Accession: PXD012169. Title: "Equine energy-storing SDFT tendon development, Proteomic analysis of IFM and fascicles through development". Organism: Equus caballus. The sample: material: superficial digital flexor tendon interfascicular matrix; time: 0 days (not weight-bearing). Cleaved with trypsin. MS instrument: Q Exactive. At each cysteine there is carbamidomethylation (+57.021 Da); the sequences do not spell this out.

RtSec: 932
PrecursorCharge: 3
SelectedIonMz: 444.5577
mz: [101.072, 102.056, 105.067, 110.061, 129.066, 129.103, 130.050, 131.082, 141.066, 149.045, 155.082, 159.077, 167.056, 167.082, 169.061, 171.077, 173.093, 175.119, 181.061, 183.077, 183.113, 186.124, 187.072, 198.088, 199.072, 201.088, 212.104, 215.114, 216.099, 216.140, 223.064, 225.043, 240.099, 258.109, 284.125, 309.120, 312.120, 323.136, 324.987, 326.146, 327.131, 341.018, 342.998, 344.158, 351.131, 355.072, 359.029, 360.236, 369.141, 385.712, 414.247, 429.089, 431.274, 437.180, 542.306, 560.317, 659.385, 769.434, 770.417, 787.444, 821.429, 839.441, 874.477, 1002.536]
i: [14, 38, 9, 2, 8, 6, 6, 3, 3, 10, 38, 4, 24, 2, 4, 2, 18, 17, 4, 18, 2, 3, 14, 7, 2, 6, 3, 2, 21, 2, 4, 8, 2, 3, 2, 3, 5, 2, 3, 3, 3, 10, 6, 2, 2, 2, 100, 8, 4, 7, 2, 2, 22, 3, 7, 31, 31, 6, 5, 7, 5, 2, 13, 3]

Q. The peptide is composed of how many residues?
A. Length: 13 residues.

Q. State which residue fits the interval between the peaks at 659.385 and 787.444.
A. The residue mass of glutamine (Q) is 128.059, which matches the gap of 128.059.

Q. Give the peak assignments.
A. 175.119 -> y1+; 360.236 -> y3+; 431.274 -> y4+; 216.140 -> y4++; 560.317 -> y5+; 659.385 -> y6+; 787.444 -> y7+; 874.477 -> y8+; 1002.536 -> y10+; 201.088 -> b2+; 414.247 -> y4-NH3+; 542.306 -> y5-H2O+; 769.434 -> y7-H2O+; 770.417 -> y7-NH3+; 385.712 -> y7-NH3++; 183.077 -> b2-H2O+; 312.120 -> b3-H2O+; 369.141 -> b4-H2O+; 102.056 -> a1+; 173.093 -> a2+; 129.066 -> internal-GA; 131.082 -> internal-AS-CO; 141.066 -> internal-AS-H2O; 159.077 -> internal-AS; 169.061 -> internal-EG-H2O; 186.124 -> internal-GK; 187.072 -> internal-EG; 198.088 -> internal-SQ-H2O; 216.099 -> internal-SQ; 240.099 -> internal-AEG-H2O; 258.109 -> internal-AEG; 344.158 -> internal-GASQ; 101.072 -> immonium Q

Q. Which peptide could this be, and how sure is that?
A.
* EAEGASQVEAGKR, probability 99%

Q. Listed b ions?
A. b2.